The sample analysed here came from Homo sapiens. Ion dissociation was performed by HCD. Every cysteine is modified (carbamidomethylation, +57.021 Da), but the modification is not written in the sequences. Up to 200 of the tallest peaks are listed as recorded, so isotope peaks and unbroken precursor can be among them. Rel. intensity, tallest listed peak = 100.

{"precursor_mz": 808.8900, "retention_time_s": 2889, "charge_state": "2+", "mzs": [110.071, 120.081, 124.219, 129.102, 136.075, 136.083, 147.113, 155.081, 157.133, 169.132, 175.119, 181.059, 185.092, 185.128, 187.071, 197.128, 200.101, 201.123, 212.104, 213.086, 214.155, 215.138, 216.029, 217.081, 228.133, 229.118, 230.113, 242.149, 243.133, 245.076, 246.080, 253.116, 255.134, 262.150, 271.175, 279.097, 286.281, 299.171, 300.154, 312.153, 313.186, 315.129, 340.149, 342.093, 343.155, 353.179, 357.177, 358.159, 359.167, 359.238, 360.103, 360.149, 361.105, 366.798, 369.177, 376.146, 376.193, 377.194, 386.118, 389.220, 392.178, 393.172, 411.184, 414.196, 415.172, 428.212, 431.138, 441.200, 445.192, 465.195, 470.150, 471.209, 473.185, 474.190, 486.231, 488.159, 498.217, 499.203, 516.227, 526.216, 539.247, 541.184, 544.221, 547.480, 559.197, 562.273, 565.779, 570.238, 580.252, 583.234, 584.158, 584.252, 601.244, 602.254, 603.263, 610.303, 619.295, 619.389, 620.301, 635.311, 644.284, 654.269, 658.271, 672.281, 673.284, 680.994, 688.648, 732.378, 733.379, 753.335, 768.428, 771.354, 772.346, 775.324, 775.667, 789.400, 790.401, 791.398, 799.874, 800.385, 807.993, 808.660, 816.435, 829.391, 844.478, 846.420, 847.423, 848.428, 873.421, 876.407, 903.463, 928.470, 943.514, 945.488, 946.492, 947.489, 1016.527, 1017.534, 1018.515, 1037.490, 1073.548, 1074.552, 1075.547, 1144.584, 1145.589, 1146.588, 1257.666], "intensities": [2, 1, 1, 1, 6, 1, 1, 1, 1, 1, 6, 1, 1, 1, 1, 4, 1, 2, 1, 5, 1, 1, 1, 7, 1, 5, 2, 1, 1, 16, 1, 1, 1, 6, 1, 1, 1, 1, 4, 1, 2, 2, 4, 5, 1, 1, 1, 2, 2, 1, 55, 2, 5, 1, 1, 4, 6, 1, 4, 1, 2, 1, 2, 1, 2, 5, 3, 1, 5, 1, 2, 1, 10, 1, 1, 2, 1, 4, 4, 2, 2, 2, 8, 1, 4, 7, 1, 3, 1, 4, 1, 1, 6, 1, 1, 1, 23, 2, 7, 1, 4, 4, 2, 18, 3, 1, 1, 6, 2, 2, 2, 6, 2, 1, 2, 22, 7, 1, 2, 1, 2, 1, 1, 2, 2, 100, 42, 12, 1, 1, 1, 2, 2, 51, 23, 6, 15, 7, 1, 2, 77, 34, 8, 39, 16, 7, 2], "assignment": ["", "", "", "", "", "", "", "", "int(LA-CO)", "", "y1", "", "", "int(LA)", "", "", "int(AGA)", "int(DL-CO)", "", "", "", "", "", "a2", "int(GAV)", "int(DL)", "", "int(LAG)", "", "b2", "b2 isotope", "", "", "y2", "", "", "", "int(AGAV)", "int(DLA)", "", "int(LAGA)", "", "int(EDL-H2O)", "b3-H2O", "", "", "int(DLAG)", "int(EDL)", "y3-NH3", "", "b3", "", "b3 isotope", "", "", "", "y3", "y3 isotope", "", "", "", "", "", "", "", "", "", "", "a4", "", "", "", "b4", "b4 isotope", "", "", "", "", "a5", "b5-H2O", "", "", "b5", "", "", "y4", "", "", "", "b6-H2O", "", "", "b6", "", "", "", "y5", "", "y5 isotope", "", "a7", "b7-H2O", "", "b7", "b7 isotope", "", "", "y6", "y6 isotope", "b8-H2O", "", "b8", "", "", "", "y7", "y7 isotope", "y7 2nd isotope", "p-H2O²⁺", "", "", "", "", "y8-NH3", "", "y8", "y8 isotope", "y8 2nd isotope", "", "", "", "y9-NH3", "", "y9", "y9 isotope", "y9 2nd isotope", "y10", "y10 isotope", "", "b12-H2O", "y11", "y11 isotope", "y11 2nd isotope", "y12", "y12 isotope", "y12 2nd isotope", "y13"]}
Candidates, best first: {"DEDLAGAVGGLGWNSR": "almost certain"}
PTMs: none
Intensity explained: 85%
Bond coverage: 14 of 15
Protein match: Protein HEXIM2 (HEXIM2, Q96MH2)
Position in protein: 55-70
Neutral mass: 1615.765 Da
Order taken from the database: D1-E2